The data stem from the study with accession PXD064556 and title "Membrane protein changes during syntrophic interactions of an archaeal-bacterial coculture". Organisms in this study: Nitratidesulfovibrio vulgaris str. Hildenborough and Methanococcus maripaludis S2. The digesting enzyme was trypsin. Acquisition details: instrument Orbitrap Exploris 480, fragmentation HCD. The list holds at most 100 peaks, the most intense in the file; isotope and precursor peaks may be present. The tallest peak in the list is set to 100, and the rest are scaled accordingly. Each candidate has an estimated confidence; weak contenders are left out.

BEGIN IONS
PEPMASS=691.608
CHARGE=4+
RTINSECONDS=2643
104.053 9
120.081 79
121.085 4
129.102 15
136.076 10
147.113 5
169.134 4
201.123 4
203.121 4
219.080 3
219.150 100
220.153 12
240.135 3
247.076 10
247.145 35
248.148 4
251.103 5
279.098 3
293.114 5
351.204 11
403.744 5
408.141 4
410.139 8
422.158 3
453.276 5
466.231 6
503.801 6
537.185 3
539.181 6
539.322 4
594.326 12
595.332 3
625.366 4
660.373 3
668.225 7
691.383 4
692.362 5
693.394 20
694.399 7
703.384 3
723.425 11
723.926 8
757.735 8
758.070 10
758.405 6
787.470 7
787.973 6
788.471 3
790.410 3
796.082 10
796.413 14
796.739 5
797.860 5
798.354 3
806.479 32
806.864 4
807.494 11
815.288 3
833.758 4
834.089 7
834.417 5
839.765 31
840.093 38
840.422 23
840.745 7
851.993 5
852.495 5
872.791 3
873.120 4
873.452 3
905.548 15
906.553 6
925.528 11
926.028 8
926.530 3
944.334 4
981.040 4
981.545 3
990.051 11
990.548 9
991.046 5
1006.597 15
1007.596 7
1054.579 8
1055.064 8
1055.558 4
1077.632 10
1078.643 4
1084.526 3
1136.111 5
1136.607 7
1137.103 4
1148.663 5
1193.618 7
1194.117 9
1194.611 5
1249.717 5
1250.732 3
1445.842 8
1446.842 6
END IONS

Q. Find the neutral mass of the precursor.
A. First m/z − 1.00728, then × 4: 2762.403 Da.

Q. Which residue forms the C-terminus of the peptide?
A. Lysine (K)

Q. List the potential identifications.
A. FVMDYEEFEKPVTAATVLVKDGFK
Match confidence: 0.99

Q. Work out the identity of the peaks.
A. 219.150: a2, 120.081: immonium F, 840.093: y22+++ isotope, 247.145: b2, 806.479: y7, 839.765: y22+++, 840.422: y22+++ 2nd isotope, 693.394: y6, 905.548: y8, 129.102: y1-H2O, 1006.597: y9, 796.413: y21+++ isotope, 594.326: y5, 220.153: a2 isotope, 723.425: y14++, 351.204: y3, 925.528: y17++, 990.051: y18++, 1077.632: y10, 796.082: y21+++, 758.070: y20+++ isotope, 247.076: int MD, 136.076: immonium Y, 990.548: y18++ isotope, 104.053: immonium M, 1194.117: y21++ isotope, 1054.579: y19++, 1445.842: y14, 926.028: y17++ isotope, 757.735: y20+++, 723.926: y14++ isotope, 410.139: int MDY, 1193.618: y21++, 1007.596: y9 isotope, 1136.607: y20++ isotope, 787.470: y15++, 694.399: y6 isotope, 787.973: y15++ isotope, 466.231: y4, 539.181: int MDYE, 906.553: y8 isotope, 758.405: y20+++ 2nd isotope, 1446.842: y14 isotope, 503.801: y9++, 251.103: int DY-CO, 1249.717: y12, 1148.663: y11, 1194.611: y21++ 2nd isotope, 147.113: y1, 1136.111: y20++, 293.114: int YE, 403.744: y7++, 453.276: y8++, 851.993: y16++, 991.046: y18++ 2nd isotope, 852.495: y16++ isotope, 201.123: int VT, 121.085: immonium F isotope, 248.148: b2 isotope, 1078.643: y10 isotope, 625.366: y12++, 873.120: y23+++ isotope, 981.040: y18-H2O++, 1137.103: y20++ 2nd isotope, 408.141: int DYE, 539.322: y10++, 981.545: y18-H2O++ isotope, 788.471: y15++ 2nd isotope, 660.373: y18+++, 703.384: y19+++, 872.791: y23+++, 279.098: int DY, 926.530: y17++ 2nd isotope, 219.080: int MD-CO, 873.452: y23+++ 2nd isotope, 537.185: int DYEE, 422.158: int YEE, 595.332: y5 isotope

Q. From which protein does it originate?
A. IMP cyclohydrolase (purO, Q6LXN9, Methanococcus maripaludis), residues 174 to 197.

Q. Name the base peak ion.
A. The peak at m/z 219.150 is the ion a2, which here means the first 2 residues (FV), charge 1+, minus CO.

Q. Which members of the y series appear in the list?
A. y1, y3, y4, y5, y6, y7, y8, y9, y10, y11, y12, y14, y15, y16, y17, y18, y19, y20, y21, y22 and y23.

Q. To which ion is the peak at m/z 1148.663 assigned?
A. m/z 1148.663 is labelled y11, which refers to the last 11 residues (AATVLVKDGFK), charge 1+.